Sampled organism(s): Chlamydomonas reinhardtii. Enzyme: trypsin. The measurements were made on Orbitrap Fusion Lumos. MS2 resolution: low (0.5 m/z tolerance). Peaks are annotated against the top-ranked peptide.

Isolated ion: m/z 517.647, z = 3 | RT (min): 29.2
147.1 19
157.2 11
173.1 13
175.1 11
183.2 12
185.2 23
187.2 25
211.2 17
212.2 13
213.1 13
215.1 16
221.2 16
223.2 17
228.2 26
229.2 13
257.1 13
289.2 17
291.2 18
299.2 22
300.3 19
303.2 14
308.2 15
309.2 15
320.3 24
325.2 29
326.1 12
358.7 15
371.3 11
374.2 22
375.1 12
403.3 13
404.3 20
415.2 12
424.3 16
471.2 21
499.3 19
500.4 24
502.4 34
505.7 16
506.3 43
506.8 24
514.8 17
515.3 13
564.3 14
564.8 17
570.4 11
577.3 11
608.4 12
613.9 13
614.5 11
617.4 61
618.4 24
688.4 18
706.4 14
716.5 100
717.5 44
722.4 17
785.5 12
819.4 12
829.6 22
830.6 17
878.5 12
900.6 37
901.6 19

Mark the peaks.
y1 = 147.1, y3 = 303.2, b3-NH3 = 308.2, b3 = 325.2, y7^2+ = 358.7, y4 = 374.2, y8^2+ = 415.2, b4 = 424.3, y5 = 502.4, y10^2+ = 514.8, y11^2+ = 564.3, y12^2+ = 613.9, y6 = 617.4, y6 isotope = 618.4, y7 = 716.5, y7 isotope = 717.5, b7 = 722.4, y8 = 829.6, y9 = 900.6, y9 isotope = 901.6

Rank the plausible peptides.
NPLVVQAIVDKAGVK 99%

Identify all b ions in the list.
b3, b4 and b7.

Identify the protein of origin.
rRNA adenine N(6)-methyltransferase (CHLRE_01g042900v5, A0A2K3E7J2), residues 52 to 66.

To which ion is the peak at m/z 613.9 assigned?
m/z 613.9 corresponds to y12^2+, i.e. the last 12 residues (VVQAIVDKAGVK), charge 2+.